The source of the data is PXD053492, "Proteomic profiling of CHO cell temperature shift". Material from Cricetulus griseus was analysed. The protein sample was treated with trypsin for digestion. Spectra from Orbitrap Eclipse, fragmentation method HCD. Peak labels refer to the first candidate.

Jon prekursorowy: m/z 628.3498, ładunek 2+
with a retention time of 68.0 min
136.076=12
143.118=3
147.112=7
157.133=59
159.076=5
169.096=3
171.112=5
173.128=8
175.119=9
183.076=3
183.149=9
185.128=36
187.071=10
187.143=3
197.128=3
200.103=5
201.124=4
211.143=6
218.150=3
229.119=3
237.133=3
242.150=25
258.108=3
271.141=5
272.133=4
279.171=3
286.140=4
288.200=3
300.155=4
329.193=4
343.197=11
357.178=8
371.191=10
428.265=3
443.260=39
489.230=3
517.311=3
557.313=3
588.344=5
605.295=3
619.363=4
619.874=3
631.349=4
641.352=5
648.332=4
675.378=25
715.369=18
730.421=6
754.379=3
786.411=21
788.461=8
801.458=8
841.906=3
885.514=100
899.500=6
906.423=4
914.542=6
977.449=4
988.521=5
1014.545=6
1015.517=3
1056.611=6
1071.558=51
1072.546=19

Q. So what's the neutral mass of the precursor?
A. 1254.685 Da, the result of (m/z minus 1.00728) times 2.

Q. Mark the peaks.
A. 143.118 is int LG-CO, 157.133 is a2, 159.076 is int SA, 171.112 is int LG, 173.128 is int LS-CO, 175.119 is y1, 183.149 is int PL-CO, 185.128 is b2, 187.071 is int GE, 201.124 is int LS, 211.143 is int PL, 242.150 is b3, 288.200 is y2, 300.155 is int LGE, 343.197 is a4, 371.191 is b4, 443.260 is y8 2+, 517.311 is y4, 588.344 is y5, 675.378 is y6, 788.461 is y7, 885.514 is y8, 1014.545 is y9

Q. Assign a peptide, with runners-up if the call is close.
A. ALGEPLSATQLR
Reliability: very high

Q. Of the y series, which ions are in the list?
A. y1, y2, y4, y5, y6, y7, y8 and y9.